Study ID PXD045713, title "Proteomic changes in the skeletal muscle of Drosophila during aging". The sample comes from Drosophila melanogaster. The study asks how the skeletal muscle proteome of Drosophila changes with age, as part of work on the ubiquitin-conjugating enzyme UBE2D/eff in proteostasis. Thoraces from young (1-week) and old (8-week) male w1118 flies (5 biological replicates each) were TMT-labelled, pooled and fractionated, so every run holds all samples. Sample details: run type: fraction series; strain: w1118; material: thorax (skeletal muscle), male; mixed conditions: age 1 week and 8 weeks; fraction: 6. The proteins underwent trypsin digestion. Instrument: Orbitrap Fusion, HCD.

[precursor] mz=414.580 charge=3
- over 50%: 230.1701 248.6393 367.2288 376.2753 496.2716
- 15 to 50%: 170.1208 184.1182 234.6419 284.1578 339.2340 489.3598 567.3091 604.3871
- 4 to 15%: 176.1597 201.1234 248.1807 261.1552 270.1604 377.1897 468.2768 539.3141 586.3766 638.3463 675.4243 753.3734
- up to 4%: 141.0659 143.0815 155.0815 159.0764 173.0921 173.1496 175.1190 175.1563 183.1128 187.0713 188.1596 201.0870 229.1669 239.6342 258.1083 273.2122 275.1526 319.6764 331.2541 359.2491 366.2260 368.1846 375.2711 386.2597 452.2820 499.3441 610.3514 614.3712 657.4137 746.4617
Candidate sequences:
  [TMT6plex]-HEADAIK[TMT6plex] 75%
Observed mass: 1240.718 Da
Annotated peaks: b(1) (367.2288); y(1) (376.2753); whole tag (230.1701); b(2) (496.2716); b(2)^2 (248.6393); y(2) (489.3598); b(3)^2 (284.1578); b(3) (567.3091); a(1) (339.2340); b(1)^2 (184.1182); b(5) (753.3734); y(4) (675.4243); a(2) (468.2768); b(5)^2 (377.1897); a(3) (539.3141); internal EA (201.0870); b(3)-H2O^2 (275.1526); y(1)-NH3 (359.2491); y(4)-H2O (657.4137); y(5) (746.4617); internal EA-CO (173.0921); internal ADA (258.1083); internal AD (187.0713); b(5)-H2O^2 (368.1846); internal AD-CO (159.0764); b(2)-H2O^2 (239.6342)